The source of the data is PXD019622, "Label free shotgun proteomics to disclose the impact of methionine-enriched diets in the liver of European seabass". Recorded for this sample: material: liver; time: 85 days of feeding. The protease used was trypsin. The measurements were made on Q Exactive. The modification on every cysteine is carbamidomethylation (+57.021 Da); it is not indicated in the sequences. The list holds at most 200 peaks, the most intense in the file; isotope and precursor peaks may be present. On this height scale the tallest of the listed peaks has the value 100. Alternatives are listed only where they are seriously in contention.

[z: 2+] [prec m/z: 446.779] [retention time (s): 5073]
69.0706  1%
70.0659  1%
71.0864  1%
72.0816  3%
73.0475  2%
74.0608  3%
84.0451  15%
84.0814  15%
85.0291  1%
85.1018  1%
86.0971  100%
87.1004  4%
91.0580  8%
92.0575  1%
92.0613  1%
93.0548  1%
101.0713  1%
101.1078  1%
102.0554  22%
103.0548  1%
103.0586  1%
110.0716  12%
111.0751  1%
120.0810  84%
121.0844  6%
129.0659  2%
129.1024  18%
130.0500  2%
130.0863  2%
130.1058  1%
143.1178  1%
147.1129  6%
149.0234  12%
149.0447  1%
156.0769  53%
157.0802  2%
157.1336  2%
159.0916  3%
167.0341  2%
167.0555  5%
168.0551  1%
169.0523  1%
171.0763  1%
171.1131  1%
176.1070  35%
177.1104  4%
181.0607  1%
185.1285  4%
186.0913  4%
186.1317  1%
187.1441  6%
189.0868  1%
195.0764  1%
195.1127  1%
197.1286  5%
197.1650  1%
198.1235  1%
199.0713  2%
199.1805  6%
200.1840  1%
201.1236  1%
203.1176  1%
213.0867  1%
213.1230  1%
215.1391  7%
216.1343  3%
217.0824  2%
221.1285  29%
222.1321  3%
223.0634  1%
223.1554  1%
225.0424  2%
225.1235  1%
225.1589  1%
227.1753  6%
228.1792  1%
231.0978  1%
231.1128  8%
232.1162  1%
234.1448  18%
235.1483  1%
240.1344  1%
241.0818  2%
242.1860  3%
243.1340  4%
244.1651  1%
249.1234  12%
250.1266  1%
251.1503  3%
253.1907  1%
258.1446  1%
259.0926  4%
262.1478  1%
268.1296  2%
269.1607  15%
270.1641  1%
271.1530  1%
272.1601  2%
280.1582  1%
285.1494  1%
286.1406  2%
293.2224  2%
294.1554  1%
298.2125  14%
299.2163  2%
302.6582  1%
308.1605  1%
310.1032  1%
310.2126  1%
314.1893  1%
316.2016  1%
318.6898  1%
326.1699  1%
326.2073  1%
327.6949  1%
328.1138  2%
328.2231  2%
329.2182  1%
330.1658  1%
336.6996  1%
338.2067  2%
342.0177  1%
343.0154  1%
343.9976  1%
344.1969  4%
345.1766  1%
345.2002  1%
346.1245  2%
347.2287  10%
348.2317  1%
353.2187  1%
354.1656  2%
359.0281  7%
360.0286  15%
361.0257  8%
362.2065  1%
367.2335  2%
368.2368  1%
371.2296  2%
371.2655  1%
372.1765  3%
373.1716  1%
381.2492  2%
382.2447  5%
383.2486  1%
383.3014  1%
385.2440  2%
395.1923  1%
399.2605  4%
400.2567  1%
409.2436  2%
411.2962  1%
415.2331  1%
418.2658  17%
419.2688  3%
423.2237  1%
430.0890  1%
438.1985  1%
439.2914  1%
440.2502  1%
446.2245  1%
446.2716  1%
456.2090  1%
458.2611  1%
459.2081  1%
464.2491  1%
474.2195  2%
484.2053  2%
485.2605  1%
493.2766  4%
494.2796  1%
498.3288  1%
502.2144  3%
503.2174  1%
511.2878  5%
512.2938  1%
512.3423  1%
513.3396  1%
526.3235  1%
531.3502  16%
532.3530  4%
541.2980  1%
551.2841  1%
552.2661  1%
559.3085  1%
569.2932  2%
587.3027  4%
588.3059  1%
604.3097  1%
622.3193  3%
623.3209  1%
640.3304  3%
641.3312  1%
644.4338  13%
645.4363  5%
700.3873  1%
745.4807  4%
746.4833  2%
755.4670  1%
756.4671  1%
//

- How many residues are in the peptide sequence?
  8 amino acid residues.

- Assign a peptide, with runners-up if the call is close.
  FTIIALSK
Match confidence: confident, 99%

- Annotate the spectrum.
  74.0608 = imm(T) | 84.0814 = imm(K-NH3) | 86.0971 = imm(L/I) | 87.1004 = imm(L/I) isotope | 101.1078 = imm(K) | 120.0810 = imm(F) | 121.0844 = imm(F) isotope | 129.1024 = y1-H2O | 130.0863 = y1-NH3 | 130.1058 = y1-H2O isotope | 147.1129 = y1 | 157.1336 = int(IA-CO) | 185.1285 = int(IA) | 186.1317 = int(IA) isotope | 187.1441 = int(TI-CO) | 197.1286 = int(TI-H2O) | 199.1805 = int(II-CO) | 200.1840 = int(II-CO) isotope | 201.1236 = y4-NH3 2+ | 215.1391 = int(TI) | 216.1343 = y2-H2O | 221.1285 = a2 | 222.1321 = a2 isotope | 227.1753 = int(II) | 228.1792 = int(II) isotope | 231.1128 = b2-H2O | 232.1162 = b2-H2O isotope | 234.1448 = y2 | 235.1483 = y2 isotope | 249.1234 = b2 | 250.1266 = b2 isotope | 272.1601 = int(ALS) | 298.2125 = int(IIA) | 299.2163 = int(IIA) isotope | 310.2126 = int(TII-H2O) | 328.2231 = int(TII) | 329.2182 = y3-H2O | 344.1969 = b3-H2O | 345.2002 = b3-H2O isotope | 347.2287 = y3 | 348.2317 = y3 isotope | 362.2065 = b3 | 385.2440 = int(IALS) | 399.2605 = int(TIIA) | 400.2567 = y4-H2O | 411.2962 = int(IIAL) | 418.2658 = y4 | 419.2688 = y4 isotope | 513.3396 = y5-H2O | 531.3502 = y5 | 532.3530 = y5 isotope | 644.4338 = y6 | 645.4363 = y6 isotope | 745.4807 = y7 | 746.4833 = y7 isotope

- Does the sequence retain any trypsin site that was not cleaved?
  No missed sites.

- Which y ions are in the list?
  y1, y2, y3, y4, y5, y6 and y7.